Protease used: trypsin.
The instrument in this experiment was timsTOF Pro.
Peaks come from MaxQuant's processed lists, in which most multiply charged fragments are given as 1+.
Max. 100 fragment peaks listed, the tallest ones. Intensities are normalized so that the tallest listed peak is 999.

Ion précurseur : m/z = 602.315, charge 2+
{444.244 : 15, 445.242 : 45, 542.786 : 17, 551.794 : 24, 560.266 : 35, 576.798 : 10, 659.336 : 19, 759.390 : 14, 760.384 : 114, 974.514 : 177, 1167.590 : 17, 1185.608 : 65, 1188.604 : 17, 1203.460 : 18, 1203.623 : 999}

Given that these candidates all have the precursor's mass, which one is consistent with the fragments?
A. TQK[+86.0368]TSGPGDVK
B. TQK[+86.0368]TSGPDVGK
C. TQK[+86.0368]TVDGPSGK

Candidate C. Compare the matched b and y ions: 5 for A, 5 for B and 8 for C.

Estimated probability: 0.90
Fragment matches: p (1203.623), y(9) (974.514), y(8) (760.384), y(5) (445.242), y(6) (560.266), y(10)^2 (551.794), y(7) (659.336), y(10)-H2O^2 (542.786), b(3) (444.244), b(6) (759.390)